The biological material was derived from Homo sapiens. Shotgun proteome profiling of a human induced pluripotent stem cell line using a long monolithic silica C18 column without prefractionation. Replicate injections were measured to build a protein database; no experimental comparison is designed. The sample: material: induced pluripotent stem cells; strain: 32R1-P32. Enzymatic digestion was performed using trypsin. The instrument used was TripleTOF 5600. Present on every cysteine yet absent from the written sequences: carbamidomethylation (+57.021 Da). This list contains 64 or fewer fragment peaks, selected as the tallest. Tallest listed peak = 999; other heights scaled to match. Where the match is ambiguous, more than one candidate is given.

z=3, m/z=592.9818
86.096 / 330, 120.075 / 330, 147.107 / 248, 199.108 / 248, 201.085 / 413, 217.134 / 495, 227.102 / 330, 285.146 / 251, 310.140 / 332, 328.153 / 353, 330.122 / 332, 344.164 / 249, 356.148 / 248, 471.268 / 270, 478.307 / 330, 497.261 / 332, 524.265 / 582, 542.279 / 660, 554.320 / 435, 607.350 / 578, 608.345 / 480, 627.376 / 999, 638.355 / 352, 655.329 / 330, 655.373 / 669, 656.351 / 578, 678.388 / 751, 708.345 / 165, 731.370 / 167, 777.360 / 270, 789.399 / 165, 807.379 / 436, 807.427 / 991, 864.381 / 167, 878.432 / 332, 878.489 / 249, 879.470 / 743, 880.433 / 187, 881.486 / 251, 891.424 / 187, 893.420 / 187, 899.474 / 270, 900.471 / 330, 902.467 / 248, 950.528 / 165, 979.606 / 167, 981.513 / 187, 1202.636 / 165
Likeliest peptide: TPETLLPFAEAEAFLK
Certainty: 99%
Chemical formula: C84H129N17O25; Error: -6.2 ppm; Cleavages seen: 8 of 15; Protein: MAP7 domain-containing protein 1 (MAP7D1, Q3KQU3); Protein's organism: Homo sapiens; Order not fixed by the main ion series: T1-P2, T4-L5, P7-A9, A13-K16
Assignments: 86.096 imm(L/I), 199.108 b2, 310.140 b3-H2O, 328.153 b3, 478.307 y4, 542.279 b5, 554.320 internal PETLL, 607.350 y5, 627.376 a6, 655.373 b6, 678.388 y6, 807.427 y7, 881.486 b8-H2O